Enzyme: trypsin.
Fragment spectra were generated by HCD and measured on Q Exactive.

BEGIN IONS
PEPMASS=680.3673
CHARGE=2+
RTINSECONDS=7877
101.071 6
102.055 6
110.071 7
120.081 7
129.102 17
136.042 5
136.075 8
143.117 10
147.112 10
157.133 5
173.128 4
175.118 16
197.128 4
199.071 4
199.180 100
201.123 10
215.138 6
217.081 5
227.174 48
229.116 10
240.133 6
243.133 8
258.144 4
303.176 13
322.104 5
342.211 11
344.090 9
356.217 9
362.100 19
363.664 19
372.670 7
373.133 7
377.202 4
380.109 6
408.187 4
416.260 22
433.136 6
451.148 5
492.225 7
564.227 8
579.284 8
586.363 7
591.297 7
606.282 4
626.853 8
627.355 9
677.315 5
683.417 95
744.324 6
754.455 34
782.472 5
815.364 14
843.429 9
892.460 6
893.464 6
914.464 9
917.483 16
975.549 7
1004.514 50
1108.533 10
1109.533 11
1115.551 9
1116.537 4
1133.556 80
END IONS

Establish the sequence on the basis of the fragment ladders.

The uncharged mass of the precursor at m/z 680.3673 (2+) is 1358.720 Da.

y fragments, read from the C-terminus, starting with one water and one proton (19.018):
y1 175.118: +156.100 = R
y2 303.176: +128.058 = Q
y3 416.260: +113.084 = L/I
y5 586.363: +170.103 = a gap that fits A + V, or G + L/I (order open)
y6 683.417: +97.054 = P
y7 754.455: +71.038 = A
y8 917.483: +163.028 = M(+31.99)
y9 1004.514: +87.031 = S
y10 1133.556: +129.042 = E
Last y ion to MH+: 226.17 = a gap consistent with L/I + L/I

The b series goes from the N-terminus, and its starting value is a proton (1.007):
b2 227.174: +226.167 = a gap consistent with L/I + L/I
b3 356.217: +129.043 = E
b(n) 606.282: +250.065 = an unread stretch
b(n) 677.315: +71.033 = A

So far the sequence reads <226.167>ESM(+31.99)AP<170.103>LQR, with masses in place of the unread parts. Read L as L or I.

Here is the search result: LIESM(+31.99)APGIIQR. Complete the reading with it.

Gap 226.167 -> LI (226.168)
Gap 170.103 -> GI (170.106)
The whole peptide comes to 1358.723 Da, against 1358.720 measured.

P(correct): 0.90
Matched peaks: 101.071: Imm-Q, 102.055: Imm-E, 175.118: y1, 199.071: internal ES-18, 199.180: a2, 215.138: internal IE-28, 217.081: internal ES, 227.174: b2, 243.133: internal IE, 303.176: y2, 322.104: internal SM(+31.99)A, 342.211: y6(2+), 356.217: b3, 362.100: internal ESM(+31.99)-18, 380.109: internal ESM(+31.99), 416.260: y3, 451.148: internal ESM(+31.99)A, 586.363: y5, 606.282: b5, 677.315: b6, 683.417: y6, 754.455: y7, 917.483: y8, 1004.514: y9, 1115.551: y10-18, 1116.537: y10-17, 1133.556: y10